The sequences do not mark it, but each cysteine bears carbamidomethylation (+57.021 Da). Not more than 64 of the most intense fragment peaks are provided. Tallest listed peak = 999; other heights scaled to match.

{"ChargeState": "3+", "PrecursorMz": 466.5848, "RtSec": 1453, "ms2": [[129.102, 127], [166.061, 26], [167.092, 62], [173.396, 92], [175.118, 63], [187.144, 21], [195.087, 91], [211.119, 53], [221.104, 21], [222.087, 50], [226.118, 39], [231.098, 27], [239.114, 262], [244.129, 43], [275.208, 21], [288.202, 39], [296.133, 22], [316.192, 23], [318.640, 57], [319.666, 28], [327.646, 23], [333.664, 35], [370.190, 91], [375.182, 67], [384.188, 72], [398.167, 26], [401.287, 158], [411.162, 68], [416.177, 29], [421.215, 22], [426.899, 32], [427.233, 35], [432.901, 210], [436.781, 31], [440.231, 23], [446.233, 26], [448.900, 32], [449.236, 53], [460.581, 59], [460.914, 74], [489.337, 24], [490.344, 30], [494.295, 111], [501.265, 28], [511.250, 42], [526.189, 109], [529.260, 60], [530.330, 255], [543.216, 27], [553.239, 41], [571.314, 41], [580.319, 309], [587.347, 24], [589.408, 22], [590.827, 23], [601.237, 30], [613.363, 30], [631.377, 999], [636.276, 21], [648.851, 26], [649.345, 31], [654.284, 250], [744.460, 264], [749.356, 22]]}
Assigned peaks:
167.092 → int. HG-CO
175.118 → y(1)
195.087 → int. HG
211.119 → a(2)
221.104 → b(2)-H2O
231.098 → int. TE
239.114 → b(2)
244.129 → int. DK
288.202 → y(2)
296.133 → b(3)
316.192 → y(5)++
318.640 → b(6)-H2O++
327.646 → b(6)++
375.182 → b(7)-H2O++
384.188 → b(7)++
401.287 → y(3)
411.162 → b(4)
416.177 → int. GDDK
432.901 → y(11)+++
436.781 → y(7)++
460.581 → prec-H2O+++
460.914 → prec-H2O+++ isotope
494.295 → y(8)++
526.189 → b(5)
530.330 → y(4)
571.314 → y(10)-H2O++
580.319 → y(10)++
613.363 → y(5)-H2O
631.377 → y(5)
636.276 → b(6)-H2O
648.851 → y(11)++
654.284 → b(6)
744.460 → y(6)
749.356 → b(7)-H2O
Candidates:
1. THGDDKITEIIR, secure
Bond coverage: 11 of 11
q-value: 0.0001
Protein's organism: Ferrimicrobium acidiphilum
Order not fixed by the main ion series: none

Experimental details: The specimen is from Ferrimicrobium acidiphilum DSM 19497. Sample conditions: run type: fraction series; strain: DSM 19497; material: cells; fraction: basic reverse phase fraction 05. Peptides were produced with trypsin as the protease. Measured on Orbitrap Fusion (HCD).